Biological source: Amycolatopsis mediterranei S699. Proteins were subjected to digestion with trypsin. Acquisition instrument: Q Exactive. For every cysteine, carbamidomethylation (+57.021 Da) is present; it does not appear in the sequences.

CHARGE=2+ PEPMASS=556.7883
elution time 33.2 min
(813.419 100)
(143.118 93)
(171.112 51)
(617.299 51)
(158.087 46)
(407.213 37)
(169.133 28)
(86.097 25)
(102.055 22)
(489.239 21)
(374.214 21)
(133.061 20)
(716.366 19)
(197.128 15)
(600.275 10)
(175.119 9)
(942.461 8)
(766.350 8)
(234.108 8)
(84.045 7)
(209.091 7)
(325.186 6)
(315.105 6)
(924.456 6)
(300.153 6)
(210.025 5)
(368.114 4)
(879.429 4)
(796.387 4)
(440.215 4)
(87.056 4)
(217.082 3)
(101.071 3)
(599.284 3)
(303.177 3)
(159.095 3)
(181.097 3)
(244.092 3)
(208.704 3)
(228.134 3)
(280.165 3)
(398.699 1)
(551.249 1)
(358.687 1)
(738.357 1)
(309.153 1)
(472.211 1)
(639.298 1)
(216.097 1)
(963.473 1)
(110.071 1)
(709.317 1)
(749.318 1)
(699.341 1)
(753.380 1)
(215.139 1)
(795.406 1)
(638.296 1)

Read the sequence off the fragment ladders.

The precursor ion (m/z 556.7883, charge 2+) has a neutral mass of 1111.562 Da.

y series (read from the C-terminus; start 19.018, water plus a proton):
y1 175.119: +156.101 = R
y2 303.177: +128.058 = Q
y3 374.214: +71.037 = A
y4 489.239: +115.025 = D
y5 617.299: +128.060 = Q
y6 716.366: +99.067 = V
y7 813.419: +97.053 = P
y8 942.461: +129.042 = E
Delta (MH+ - last y): 170.11 = a gap that may be A + V, or G + L/I (this step gives no order)

b series, read from the N-terminus, beginning at a proton (1.007):
b2 171.112: +170.105 = a gap that may be A + V, or G + L/I (this step gives no order)
b3 300.153: +129.041 = E

That gives (170.105 Da)EPVQDAQR; these steps do not settle the rest.

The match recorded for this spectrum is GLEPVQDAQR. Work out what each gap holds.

Gap 170.105 -> GL (170.106)
The peptide's calculated mass is 1111.562 Da.

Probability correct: 0.99
Assignments: y1 at 175.119; y2 at 303.177; y3 at 374.214; y4 at 489.239; y5 at 617.299; y5 2+ at 309.153; y6 at 716.366; y6 2+ at 358.687; y7 at 813.419; y7 2+ at 407.213; y8 at 942.461; b2 at 171.112; b3 at 300.153; y4-NH3 at 472.211; y5-H2O at 599.284; y5-NH3 at 600.275; y6-NH3 at 699.341; y7-H2O at 795.406; y7-NH3 at 796.387; y7-NH3 2+ at 398.699; y8-H2O at 924.456; a2 at 143.118; internal PV-CO at 169.133; internal PV at 197.128; internal QD-CO at 216.097; internal VQ at 228.134; internal QD at 244.092; internal PVQ at 325.186; internal PVQD at 440.215; immonium E-H2O at 84.045; immonium L/I at 86.097; immonium Q at 101.071; immonium E at 102.055